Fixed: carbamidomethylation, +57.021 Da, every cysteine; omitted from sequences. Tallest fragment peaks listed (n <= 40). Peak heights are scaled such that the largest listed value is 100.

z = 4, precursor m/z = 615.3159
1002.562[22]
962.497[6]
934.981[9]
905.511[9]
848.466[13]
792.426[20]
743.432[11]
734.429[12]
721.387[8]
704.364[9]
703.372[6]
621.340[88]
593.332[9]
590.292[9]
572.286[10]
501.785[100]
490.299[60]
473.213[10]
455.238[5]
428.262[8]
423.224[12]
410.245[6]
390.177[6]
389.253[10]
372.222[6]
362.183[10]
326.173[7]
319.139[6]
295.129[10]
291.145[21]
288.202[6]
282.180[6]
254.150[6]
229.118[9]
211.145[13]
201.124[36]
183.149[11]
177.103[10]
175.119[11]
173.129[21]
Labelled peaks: 173.129 [int. TV-CO], 175.119 [y1], 201.124 [int. TV], 288.202 [y2], 291.145 [a4], 319.139 [b4], 362.183 [a5], 372.222 [y3-NH3], 389.253 [y3], 390.177 [b5], 473.213 [b6-H2O], 490.299 [y4], 572.286 [b7-H2O], 590.292 [b7], 621.340 [y5], 734.429 [y6], 848.466 [y7], 934.981 [y16²⁺]
Proposed peptide: GGGFATVSSAYKEQLNNLMTTLR (0.99)
Mods: none
Theoretical neutral mass: 2457.2322 Da
Precursor error: +0.9 ppm
Backbone bonds with an ion: 10 of 22
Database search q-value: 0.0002
Source protein: Myosin heavy chain, muscle (PSYICH_LOCUS1747, A0A9P0CBR1)
Position in protein: 640-662
Taxon: Psylliodes chrysocephalus
Order not shown by the fragments: G1-F4, T6-V7, S8-N16

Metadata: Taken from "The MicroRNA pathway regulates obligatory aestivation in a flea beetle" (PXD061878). The sample derives from Psylliodes chrysocephalus. Proteins were digested with trypsin. Fragment spectra were generated by HCD and measured on Q Exactive.